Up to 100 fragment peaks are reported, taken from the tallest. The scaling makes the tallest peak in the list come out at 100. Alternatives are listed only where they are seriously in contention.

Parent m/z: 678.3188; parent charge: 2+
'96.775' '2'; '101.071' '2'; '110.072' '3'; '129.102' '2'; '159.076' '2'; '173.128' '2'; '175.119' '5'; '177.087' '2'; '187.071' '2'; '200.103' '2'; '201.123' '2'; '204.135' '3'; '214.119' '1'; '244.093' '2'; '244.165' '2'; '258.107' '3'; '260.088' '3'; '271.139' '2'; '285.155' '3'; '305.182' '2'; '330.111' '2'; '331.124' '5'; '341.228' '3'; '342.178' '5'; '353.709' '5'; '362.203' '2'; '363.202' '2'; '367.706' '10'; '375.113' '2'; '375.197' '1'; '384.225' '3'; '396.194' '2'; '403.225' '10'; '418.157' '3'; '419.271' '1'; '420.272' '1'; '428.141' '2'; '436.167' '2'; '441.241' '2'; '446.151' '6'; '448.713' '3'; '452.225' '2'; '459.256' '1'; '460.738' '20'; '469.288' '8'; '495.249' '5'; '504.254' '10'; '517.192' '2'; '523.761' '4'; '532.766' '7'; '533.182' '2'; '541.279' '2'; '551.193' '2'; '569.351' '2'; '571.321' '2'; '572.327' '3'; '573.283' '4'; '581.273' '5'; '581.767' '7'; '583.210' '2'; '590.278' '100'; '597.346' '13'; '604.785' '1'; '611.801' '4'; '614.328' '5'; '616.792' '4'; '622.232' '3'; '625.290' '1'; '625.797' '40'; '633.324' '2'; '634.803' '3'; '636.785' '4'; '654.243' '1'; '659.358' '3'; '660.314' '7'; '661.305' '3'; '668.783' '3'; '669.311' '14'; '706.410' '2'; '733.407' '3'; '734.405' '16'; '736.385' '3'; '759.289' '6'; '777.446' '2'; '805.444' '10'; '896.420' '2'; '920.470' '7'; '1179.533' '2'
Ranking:
1) RALQQHADSENS | 0.99
Calculated monoisotopic mass: 1354.6226 Da
Precursor error: +0.4 ppm
Observed mass: 1354.623 Da
Peptide ends: one end was not made by the enzyme
Order taken from the database: R1-L3, E10-N11
Labelled peaks: 101.071 = imm Q, 110.072 = imm H, 159.076 = internal-AD-CO, 187.071 = internal-AD, 244.093 = internal-EN, 331.124 = y3-H2O, 341.228 = b3, 367.706 = b6²⁺, 403.225 = b7²⁺, 418.157 = y4-H2O, 436.167 = y4, 441.241 = internal-ALQQ, 446.151 = internal-DSEN, 452.225 = b8-NH3²⁺, 460.738 = b8²⁺, 469.288 = b4, 495.249 = b9-H2O²⁺, 504.254 = b9²⁺, 533.182 = y5-H2O, 551.193 = y5, 569.351 = a5, 597.346 = b5, 616.792 = b11-H2O²⁺, 622.232 = y6, 625.797 = b11²⁺, 669.311 = precursor-H2O²⁺, 706.410 = a6, 734.405 = b6, 759.289 = y7, 777.446 = a7, 805.444 = b7, 920.470 = b8

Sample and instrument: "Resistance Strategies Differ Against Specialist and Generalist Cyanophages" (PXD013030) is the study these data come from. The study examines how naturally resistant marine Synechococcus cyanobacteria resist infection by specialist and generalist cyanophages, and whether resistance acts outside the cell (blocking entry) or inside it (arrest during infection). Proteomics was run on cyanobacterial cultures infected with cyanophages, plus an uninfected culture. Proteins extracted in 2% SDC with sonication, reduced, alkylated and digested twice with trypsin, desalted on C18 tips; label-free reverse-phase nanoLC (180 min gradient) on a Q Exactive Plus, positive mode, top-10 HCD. The sample: organism: Synechococcus; treatment: cyanophage infection. The digesting enzyme was trypsin. Precursor fragmentation: HCD.